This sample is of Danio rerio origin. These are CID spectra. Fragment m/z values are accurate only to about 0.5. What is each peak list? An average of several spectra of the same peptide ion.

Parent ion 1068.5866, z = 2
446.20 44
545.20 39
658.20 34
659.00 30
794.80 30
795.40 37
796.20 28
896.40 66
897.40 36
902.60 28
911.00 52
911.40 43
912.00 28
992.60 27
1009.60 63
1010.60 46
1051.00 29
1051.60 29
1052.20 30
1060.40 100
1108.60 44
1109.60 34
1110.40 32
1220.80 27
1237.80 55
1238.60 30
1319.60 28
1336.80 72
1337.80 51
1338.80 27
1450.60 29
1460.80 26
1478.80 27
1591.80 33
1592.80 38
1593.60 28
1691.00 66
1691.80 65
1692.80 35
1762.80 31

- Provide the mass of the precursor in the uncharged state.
  It comes to 2135.159 Da, via (m/z − 1.00728) × 2.

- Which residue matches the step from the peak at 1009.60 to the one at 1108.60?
  They sit 99.00 apart, and that matches valine (V) (residue mass 99.07).

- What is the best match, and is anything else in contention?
  ISDATAQIVEVLTHLVANNK (0.99)

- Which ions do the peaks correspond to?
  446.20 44 y4
545.20 39 y5
658.20 34 y6
659.00 30 ?
794.80 30 ?
795.40 37 y7
796.20 28 ?
896.40 66 y8
897.40 36 y8 13C
902.60 28 ?
911.00 52 y17²⁺
911.40 43 ?
912.00 28 ?
992.60 27 y9-NH3
1009.60 63 y9
1010.60 46 y9 13C
1051.00 29 ?
1051.60 29 ?
1052.20 30 ?
1060.40 100 parent-NH3²⁺
1108.60 44 y10
1109.60 34 y10 13C
1110.40 32 ?
1220.80 27 ?
1237.80 55 y11
1238.60 30 ?
1319.60 28 y12-NH3
1336.80 72 y12
1337.80 51 y12 13C
1338.80 27 ?
1450.60 29 a14
1460.80 26 b14-H2O
1478.80 27 b14
1591.80 33 b15
1592.80 38 b15 13C
1593.60 28 ?
1691.00 66 b16
1691.80 65 b16 13C
1692.80 35 ?
1762.80 31 ?

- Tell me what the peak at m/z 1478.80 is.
  What appears at m/z 1478.80 is b14, namely the first 14 residues (ISDATAQIVEVLTH), charge 1+.

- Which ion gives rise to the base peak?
  Assignment for m/z 1060.40: parent-NH3²⁺, i.e. the whole peptide after loss of ammonia.